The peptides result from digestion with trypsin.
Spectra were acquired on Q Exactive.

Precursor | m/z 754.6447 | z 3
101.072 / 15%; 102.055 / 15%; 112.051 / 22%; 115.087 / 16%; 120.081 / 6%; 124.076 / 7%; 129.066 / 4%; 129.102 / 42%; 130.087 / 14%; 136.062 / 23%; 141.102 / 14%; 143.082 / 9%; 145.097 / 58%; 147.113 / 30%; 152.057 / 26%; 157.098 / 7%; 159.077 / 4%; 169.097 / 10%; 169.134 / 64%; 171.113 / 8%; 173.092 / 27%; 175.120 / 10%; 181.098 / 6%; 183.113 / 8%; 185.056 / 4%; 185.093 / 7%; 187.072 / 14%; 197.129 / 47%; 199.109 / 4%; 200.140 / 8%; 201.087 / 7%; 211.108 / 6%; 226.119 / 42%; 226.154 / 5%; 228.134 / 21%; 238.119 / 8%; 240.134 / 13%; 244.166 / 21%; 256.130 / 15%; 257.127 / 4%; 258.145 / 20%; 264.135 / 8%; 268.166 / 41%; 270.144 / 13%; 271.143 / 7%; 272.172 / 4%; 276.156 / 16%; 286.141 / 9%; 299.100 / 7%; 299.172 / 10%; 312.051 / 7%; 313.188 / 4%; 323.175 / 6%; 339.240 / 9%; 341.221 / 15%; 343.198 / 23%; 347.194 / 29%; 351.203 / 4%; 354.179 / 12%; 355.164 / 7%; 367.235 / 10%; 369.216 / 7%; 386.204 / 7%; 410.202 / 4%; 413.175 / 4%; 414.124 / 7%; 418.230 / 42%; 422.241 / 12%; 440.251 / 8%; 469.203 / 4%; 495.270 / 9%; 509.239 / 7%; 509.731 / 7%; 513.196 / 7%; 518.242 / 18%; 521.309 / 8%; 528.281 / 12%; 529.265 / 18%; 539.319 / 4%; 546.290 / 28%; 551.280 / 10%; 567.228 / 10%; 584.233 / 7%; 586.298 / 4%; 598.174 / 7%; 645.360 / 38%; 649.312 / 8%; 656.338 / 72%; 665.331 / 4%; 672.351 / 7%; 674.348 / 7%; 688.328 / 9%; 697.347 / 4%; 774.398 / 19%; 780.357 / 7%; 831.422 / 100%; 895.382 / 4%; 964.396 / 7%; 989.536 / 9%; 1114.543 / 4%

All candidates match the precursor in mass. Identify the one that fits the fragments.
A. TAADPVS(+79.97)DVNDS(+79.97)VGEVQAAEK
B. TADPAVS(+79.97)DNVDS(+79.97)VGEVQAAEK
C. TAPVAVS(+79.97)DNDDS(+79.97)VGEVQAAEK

C, that is, TAPVAVS(+79.97)DNDDS(+79.97)VGEVQAAEK. How many b and y ions match? 9 for A, 9 for B and 13 for C.

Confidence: 99%
Annotation: [(147.11, "y1+"), (276.16, "y2+"), (347.19, "y3+"), (418.23, "y4+"), (546.29, "y5+"), (645.36, "y6+"), (774.40, "y7+"), (831.42, "y8+"), (173.09, "b2+"), (270.14, "b3+"), (369.22, "b4+"), (440.25, "b5+"), (539.32, "b6+"), (129.10, "y1-H2O+"), (130.09, "y1-NH3+"), (258.15, "y2-H2O+"), (528.28, "y5-H2O+"), (529.27, "y5-NH3+"), (1114.54, "y11-H3PO4+"), (351.20, "b4-H2O+"), (422.24, "b5-H2O+"), (521.31, "b6-H2O+"), (145.10, "a2+"), (341.22, "a4+"), (268.17, "int. APV"), (271.14, "int. QAA"), (286.14, "int. VGE"), (299.17, "int. VQA"), (367.24, "int. PVAV"), (101.07, "Imm-Q"), (102.06, "Imm-E")]